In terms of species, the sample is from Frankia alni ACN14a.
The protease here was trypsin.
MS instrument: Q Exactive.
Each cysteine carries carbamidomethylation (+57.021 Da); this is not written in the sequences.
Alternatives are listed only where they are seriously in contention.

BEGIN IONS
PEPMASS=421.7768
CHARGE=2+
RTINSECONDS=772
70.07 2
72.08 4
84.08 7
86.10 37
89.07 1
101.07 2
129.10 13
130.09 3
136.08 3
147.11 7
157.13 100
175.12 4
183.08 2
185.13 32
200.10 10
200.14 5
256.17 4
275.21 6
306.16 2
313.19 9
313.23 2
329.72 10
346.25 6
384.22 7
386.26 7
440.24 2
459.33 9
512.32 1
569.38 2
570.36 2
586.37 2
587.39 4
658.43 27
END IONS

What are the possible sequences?
AIAQLAKK, very strong

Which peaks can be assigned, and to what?
147.11 -> y1, 275.21 -> y2, 346.25 -> y3, 459.33 -> y4, 587.39 -> y5, 658.43 -> y6, 329.72 -> y6²⁺, 386.26 -> y7²⁺, 185.13 -> b2, 256.17 -> b3, 384.22 -> b4, 129.10 -> y1-H2O, 130.09 -> y1-NH3, 570.36 -> y5-NH3, 157.13 -> a2, 200.10 -> int(AQ), 200.14 -> int(AK), 313.19 -> int(IAQ), 313.23 -> int(LAK), 84.08 -> Imm-K-NH3, 86.10 -> Imm-L/I, 101.07 -> Imm-Q